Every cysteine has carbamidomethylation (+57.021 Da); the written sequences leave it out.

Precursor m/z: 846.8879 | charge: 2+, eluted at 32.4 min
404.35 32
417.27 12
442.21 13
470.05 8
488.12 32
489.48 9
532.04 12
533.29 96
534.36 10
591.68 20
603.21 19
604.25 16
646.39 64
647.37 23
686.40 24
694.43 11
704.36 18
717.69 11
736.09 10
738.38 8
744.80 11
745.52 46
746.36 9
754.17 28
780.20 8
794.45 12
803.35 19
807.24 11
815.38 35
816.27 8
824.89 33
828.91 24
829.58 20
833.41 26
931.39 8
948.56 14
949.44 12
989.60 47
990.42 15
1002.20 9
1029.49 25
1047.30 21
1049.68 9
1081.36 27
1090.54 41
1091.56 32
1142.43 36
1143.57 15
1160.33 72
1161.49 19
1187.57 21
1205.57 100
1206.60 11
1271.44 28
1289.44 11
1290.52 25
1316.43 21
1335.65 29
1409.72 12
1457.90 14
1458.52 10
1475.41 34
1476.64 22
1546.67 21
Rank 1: ADTAEDTEDVIEWAK, 0.99
Modified residues: none
Intensity explained: 69%
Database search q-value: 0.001
Species: Trypanosoma brucei
Observed mass: 1691.761 Da
Labelled peaks: [(404.35, "y(3)+"), (470.05, "b(5)-H2O+"), (488.12, "b(5)+"), (533.29, "y(4)+"), (534.36, "y(4)+ M+1"), (603.21, "b(6)+"), (646.39, "y(5)+"), (647.37, "y(5)+ M+1"), (686.40, "b(7)-H2O+"), (704.36, "b(7)+"), (745.52, "y(6)+"), (746.36, "y(6)+ M+1"), (754.17, "y(13)++"), (815.38, "b(8)-H2O+"), (816.27, "b(8)-H2O+ M+1"), (833.41, "b(8)+"), (948.56, "b(9)+"), (989.60, "y(8)+"), (990.42, "y(8)+ M+1"), (1029.49, "b(10)-H2O+"), (1047.30, "b(10)+"), (1090.54, "y(9)+"), (1091.56, "y(9)+ M+1"), (1142.43, "b(11)-H2O+"), (1143.57, "b(11)-H2O+ M+1"), (1160.33, "b(11)+"), (1161.49, "b(11)+ M+1"), (1187.57, "y(10)-H2O+"), (1205.57, "y(10)+"), (1206.60, "y(10)+ M+1"), (1271.44, "b(12)-H2O+"), (1289.44, "b(12)+"), (1475.41, "b(13)+"), (1546.67, "b(14)+")]

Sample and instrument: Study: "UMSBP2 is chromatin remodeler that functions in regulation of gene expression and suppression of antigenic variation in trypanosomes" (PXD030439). The sample originates from Trypanosoma brucei. The study examines whether the Trypanosoma brucei zinc-finger protein UMSBP2 acts as a chromatin remodeler. Proteins binding UMSBP2 were captured from cell lysate on an affinity column carrying UMSBP2, eluted with high salt, separated by SDS-PAGE, and gel bands were identified by LC-MS/MS. Enzyme used for proteolysis: trypsin. Measured on LTQ Orbitrap (CID). Expect fragment mass errors of up to 0.5 m/z.